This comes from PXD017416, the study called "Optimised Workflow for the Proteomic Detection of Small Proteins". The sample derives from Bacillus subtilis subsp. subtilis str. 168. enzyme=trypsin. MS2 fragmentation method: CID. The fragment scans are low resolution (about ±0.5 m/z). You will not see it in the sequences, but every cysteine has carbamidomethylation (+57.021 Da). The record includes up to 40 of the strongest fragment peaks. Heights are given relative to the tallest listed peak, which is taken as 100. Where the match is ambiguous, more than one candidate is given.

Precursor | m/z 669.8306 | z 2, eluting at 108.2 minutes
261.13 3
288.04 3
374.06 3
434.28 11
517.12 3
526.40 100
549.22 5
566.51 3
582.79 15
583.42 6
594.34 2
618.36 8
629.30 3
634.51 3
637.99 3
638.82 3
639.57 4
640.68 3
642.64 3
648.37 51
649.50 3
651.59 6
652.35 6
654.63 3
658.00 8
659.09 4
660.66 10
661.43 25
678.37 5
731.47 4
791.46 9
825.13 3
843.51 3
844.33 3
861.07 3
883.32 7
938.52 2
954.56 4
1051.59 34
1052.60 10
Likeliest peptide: [Carbamyl]-MLPYIEDMRK (high)
Modified residues: carbamylation on the N-terminus
Elemental formula: C58H95N15O17S2
Share of listed intensity explained: 60%
Bond coverage: 7 of 9
From protein: 2-C-methyl-D-erythritol 2,4-cyclodiphosphate synthase (ispF, Q06756)
Residues: 106-115
Peak identities:
y3	434.28
y4	549.22
y5	678.37
y6	791.46
y7	954.56
y8	1051.59
y8++	526.40
y9++	582.79
b2	288.04
b5	661.43
parent-H2O++	660.66
y8 iso1	1052.60